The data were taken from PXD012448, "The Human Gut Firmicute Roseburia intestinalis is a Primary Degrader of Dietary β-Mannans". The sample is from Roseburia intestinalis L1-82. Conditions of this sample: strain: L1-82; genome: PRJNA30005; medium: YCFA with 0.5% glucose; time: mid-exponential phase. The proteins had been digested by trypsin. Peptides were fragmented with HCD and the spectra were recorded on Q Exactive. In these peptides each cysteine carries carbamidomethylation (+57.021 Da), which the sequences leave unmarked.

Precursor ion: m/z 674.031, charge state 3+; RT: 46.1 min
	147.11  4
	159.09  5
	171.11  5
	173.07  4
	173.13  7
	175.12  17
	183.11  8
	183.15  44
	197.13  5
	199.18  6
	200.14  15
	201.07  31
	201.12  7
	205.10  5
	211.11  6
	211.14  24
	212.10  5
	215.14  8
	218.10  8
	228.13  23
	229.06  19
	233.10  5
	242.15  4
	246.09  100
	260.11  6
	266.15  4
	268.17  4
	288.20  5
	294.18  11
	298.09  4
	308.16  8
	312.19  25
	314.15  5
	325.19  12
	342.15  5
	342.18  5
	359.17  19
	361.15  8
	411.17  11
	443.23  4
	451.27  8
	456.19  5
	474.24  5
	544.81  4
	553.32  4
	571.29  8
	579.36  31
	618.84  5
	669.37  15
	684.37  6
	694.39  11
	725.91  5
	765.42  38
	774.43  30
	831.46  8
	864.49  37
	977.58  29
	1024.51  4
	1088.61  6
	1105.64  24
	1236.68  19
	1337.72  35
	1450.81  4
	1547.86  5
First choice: MNLNPITMQLVADKYIR
Assignment confidence: near certain
Alternatives: none in contention
PTMs: none
Share of listed intensity explained: 86%
Organism: Roseburia intestinalis
Peak labels: {"internal VA": 171.11, "y1+": 175.12, "internal PI-CO": 183.15, "internal IT-H2O": 197.13, "internal NL-CO": 200.14, "internal TM-CO": 205.10, "internal PI": 211.14, "internal NP": 212.10, "internal IT": 215.14, "a2+": 218.10, "internal NL": 228.13, "b2-NH3+": 229.06, "internal TM": 233.10, "internal QL": 242.15, "b2+": 246.09, "internal MQ": 260.11, "y2+": 288.20, "internal PIT-H2O": 294.18, "internal PIT": 312.19, "internal LNP": 325.19, "b3-NH3+": 342.15, "internal NLN": 342.18, "b3+": 359.17, "internal TMQ": 361.15, "internal PITM": 443.23, "y3+": 451.27, "b4-NH3+": 456.19, "internal ITMQ": 474.24, "y9-NH3++": 544.81, "y9++": 553.32, "internal PITMQ": 571.29, "y4+": 579.36, "y10++": 618.84, "y11++": 669.37, "internal PITMQL": 684.37, "y5+": 694.39, "y12++": 725.91, "y6+": 765.42, "y13++": 774.43, "y14++": 831.46, "y7+": 864.49, "y8+": 977.58, "y9-NH3+": 1088.61, "y9+": 1105.64, "y10+": 1236.68, "y11+": 1337.72, "y12+": 1450.81, "y13+": 1547.86}